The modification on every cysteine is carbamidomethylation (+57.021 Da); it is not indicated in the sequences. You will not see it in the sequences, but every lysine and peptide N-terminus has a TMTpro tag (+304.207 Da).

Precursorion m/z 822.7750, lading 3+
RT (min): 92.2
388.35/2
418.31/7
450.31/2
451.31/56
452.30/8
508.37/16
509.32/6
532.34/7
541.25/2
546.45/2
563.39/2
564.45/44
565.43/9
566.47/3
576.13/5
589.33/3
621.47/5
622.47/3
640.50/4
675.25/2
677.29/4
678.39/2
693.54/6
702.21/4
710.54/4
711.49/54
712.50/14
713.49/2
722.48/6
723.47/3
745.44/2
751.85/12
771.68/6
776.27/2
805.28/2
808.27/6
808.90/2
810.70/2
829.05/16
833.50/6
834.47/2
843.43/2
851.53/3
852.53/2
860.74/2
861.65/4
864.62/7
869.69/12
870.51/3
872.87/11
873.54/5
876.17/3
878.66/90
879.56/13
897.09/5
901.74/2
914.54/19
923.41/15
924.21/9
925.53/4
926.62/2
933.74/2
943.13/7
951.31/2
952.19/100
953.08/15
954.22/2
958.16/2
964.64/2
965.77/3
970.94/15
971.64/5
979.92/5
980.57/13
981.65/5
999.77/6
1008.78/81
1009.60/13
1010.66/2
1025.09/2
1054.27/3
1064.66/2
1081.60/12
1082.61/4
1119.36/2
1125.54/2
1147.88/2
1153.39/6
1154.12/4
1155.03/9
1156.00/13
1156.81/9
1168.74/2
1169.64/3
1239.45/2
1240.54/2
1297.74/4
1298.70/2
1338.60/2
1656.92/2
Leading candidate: LNGPFFTSEDEDVFLK
P(correct): 99%
Elemental formula: C102[13C]14H174N20[15N]4O34; Theoretical neutral mass: 2465.2975 Da; Precursor mass error: +2.3 ppm; Cleavages seen: 13 of 15; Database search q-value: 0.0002; Protein match: Rod cGMP-specific 3',5'-cyclic phosphodiesterase subunit beta (PDE6B, P35913); Protein's organism: Homo sapiens; Order not shown by the fragments: P4-F5, D10-E11
Fragment ions: 952.19 (b14 2+), 878.66 (b13 2+), 1008.78 (b15 2+), 451.31 (y1), 711.49 (y3), 564.45 (y2), 829.05 (b12 2+), 712.50 (y3 13C), 980.57 (b6), 869.69 (b13-H2O 2+), 1081.60 (b7), 565.43 (y2 13C), 452.30 (y1 13C), 418.31 (b1), 532.34 (b2), 833.50 (b5), 981.65 (b6 13C), 1082.61 (b7 13C), 925.53 (y5), 1297.74 (b9), 1169.64 (y7), 589.33 (b3), 810.70 (y4), 1168.74 (b8), 546.45 (y2-H2O), 1025.09 (y15 2+), 834.47 (b5 13C), 926.62 (y5 13C)

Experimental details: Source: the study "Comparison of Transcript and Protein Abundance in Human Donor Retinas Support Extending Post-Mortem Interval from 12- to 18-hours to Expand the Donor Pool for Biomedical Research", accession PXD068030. Sample origin: Homo sapiens. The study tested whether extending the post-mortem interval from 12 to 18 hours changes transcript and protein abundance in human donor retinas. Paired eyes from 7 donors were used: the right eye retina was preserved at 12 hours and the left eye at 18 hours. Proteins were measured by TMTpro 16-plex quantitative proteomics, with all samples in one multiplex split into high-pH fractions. Experimental condition: material: retina (macular punch inferior to fovea); mixed in multiplex: post-mortem interval 12 h and 18 h, 7 donors; fraction: high pH fraction 29% acetonitrile. The digesting enzyme was trypsin. Instrument and fragmentation method: Orbitrap Eclipse, CID. Expect fragment mass errors of up to 0.5 m/z.